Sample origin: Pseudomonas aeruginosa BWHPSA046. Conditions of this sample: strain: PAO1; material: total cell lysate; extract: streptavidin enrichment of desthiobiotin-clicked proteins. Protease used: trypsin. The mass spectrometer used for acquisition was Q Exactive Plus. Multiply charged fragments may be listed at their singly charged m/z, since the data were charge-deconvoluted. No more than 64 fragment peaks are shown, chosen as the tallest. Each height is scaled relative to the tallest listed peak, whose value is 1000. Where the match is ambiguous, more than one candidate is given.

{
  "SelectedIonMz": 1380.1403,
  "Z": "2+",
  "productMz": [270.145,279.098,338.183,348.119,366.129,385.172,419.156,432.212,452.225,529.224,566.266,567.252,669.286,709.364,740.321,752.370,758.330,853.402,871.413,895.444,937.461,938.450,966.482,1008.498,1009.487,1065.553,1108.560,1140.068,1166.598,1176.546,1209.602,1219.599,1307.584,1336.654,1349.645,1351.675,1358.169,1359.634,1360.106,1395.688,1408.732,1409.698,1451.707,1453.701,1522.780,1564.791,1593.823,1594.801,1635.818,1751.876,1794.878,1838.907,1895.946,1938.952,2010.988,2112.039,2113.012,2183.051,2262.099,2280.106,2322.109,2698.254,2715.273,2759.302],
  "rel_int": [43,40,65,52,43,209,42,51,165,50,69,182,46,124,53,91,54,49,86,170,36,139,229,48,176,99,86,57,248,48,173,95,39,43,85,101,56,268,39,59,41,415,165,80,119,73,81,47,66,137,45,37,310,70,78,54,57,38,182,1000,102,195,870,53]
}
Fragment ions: 338.183: y2 | 452.225: y3 | 566.266: y4 | 752.370: y5 | 938.450: y6 | 1009.487: y7 | 1108.560: y8 | 1209.602: y9 | 1395.688: y10 | 1794.878: y15 | 1938.952: y17 | 279.098: b2 | 366.129: b3 | 1307.584: b14 | 348.119: b3-18 | 419.156: b4-18
ID: YDSAPATDGSGTALGWTVAWK[Carboxymethyl]NNYR - likely
Neutral mass: 2758.266 Da